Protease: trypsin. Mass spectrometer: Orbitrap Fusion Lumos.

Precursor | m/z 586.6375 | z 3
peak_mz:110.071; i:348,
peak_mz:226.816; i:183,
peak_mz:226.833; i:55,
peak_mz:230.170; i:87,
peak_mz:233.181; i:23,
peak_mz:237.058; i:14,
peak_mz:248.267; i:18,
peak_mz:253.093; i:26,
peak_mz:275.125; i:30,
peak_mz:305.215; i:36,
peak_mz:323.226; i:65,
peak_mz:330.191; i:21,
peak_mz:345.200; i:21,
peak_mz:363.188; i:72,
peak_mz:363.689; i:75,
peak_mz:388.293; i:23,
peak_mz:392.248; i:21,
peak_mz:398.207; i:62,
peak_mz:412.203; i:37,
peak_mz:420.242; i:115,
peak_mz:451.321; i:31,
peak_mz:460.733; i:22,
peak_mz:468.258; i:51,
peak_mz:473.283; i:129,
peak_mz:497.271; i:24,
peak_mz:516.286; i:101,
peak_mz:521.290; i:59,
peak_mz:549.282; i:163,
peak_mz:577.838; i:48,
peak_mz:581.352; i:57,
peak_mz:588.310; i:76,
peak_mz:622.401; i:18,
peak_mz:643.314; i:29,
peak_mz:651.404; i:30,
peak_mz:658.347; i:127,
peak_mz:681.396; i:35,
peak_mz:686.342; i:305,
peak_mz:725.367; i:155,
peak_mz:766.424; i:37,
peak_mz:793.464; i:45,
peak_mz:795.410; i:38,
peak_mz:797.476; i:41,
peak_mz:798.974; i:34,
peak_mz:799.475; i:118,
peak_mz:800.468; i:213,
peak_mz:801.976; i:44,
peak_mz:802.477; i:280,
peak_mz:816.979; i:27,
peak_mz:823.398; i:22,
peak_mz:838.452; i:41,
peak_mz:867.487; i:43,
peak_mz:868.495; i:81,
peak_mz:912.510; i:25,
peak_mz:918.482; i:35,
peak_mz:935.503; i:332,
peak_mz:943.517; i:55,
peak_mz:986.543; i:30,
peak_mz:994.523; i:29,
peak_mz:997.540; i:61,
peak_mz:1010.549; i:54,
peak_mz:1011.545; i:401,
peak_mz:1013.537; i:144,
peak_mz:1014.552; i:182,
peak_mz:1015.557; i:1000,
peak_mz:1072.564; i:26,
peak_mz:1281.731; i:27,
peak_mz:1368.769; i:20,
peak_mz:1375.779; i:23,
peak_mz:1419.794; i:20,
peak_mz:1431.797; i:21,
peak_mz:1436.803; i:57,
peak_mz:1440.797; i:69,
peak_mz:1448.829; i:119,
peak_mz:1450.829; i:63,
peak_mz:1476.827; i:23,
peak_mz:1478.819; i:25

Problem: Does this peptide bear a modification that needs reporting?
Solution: Yes. On the peptide: a TMTpro tag on the N-terminus.

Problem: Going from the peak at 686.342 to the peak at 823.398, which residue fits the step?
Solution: The gap amounts to 137.056; the matching residue is histidine (H) at residue mass 137.059.

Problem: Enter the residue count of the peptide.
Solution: Residue count: 12.

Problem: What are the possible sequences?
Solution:
1. [TMTpro]-DEHHPLHDLNAR [99%]

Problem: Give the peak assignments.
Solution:
- H immonium, 110.071
- intact tag, 305.215
- y6²⁺, 363.188
- a1, 392.248
- b4²⁺, 412.203
- b1, 420.242
- b5²⁺, 460.733
- y8²⁺, 468.258
- y4, 473.283
- a2, 521.290
- b2, 549.282
- y5, 588.310
- b8²⁺, 643.314
- a3, 658.347
- b3, 686.342
- y6, 725.367
- a4, 795.410
- b4, 823.398
- y7, 838.452
- y8-NH3, 918.482
- y8, 935.503
- y9, 1072.564

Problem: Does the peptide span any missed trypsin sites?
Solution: No site was missed.

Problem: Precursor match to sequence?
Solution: Using the theoretical m/z of 586.6383, one obtains an error of -1.3 ppm.

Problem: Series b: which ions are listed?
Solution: b1, b2, b3, b4, b5 and b8.